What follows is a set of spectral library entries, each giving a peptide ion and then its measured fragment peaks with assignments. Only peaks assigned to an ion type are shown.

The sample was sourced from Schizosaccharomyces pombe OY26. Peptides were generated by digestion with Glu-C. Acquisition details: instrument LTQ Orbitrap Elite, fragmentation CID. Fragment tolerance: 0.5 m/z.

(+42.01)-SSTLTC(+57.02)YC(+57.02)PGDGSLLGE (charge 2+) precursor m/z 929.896
300.22 8 b3-H2O
413.36 14 b4-H2O or y4-H2O
431.35 26 b4 or y4
532.37 12 b5
672.50 15 y7-H2O
692.40 5 b6
747.59 5 y8
844.58 100 y9
855.49 27 b7
856.47 17 b7 iso1
997.51 26 b8-H2O
1004.45 69 y10
1015.54 55 b8
1167.75 13 y11
1284.66 6 b11
1327.74 24 y12
1428.58 58 y13 or b13
1654.87 20 b15
Probability: 99%

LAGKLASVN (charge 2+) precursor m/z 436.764
132.93 18 y1
157.04 16 a2
185.07 26 b2
232.07 5 y2
319.18 10 y3
370.26 5 b4
390.17 5 y4
391.12 1 y4 iso1
483.37 5 b5
484.36 2 b5 iso1
503.37 9 y5
554.38 35 b6
555.41 9 b6 iso1
623.36 2 b7-H2O
641.44 9 b7
642.45 3 b7 iso1
670.35 2 y7-H2O
671.40 12 y7-NH3
672.33 2 y7-NH3 iso1
688.43 100 y7
689.44 17 y7 iso1
722.48 7 b8-H2O
740.48 70 b8
741.51 20 b8 iso1
759.42 25 y8
760.46 5 y8 iso1
Probability: 99%

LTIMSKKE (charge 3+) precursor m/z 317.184
187.13 13 a2
215.09 10 b2
359.38 3 y6-H2O(2+)
368.28 54 y6(2+)
409.80 5 y7-H2O(2+)
418.87 100 y7(2+)
491.34 6 y4
492.33 1 y4 iso1
622.38 8 y5
623.32 2 y5 iso1
Probability: 99%

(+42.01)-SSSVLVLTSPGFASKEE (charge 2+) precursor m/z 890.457
405.27 18 y3
516.21 46 b5
597.30 17 b6-H2O
615.22 67 b6
616.21 26 b6 iso1
710.19 50 y6
728.45 38 b7
729.53 21 b7 iso1
811.33 22 b8-H2O
829.32 54 b8
864.30 100 y8
898.39 60 b9-H2O
916.31 36 b9
951.37 75 y9
1052.40 32 y10
1165.38 19 y11
Probability: 99%

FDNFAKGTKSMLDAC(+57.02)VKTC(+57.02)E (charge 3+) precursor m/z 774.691
263.11 13 b2
290.09 10 y2-H2O
308.06 14 y2
377.12 26 b3
409.26 12 y3
524.20 22 b4
525.33 10 b4 iso1
537.34 61 y4
538.39 10 y4 iso1
595.28 18 b5
636.32 31 y5
637.42 16 y5 iso1
657.24 20 y11(2+)
687.71 64 y18(3+)
725.88 35 y19(3+) or b19(3+)
796.33 51 y6
797.37 14 y6 iso1
800.33 23 y14(2+)
844.01 12 b15(2+)
864.50 51 y15(2+)
867.36 69 y7
868.35 31 y7 iso1
881.41 27 b8
882.40 11 b8 iso1
900.26 59 y16(2+)
957.39 13 b17(2+)
973.49 29 y17(2+)
982.31 100 y8
983.39 57 y8 iso1
1008.05 19 b18(2+)
1088.07 15 y19(2+) or b19(2+)
1095.48 30 y9
1313.54 13 y11
Probability: 99%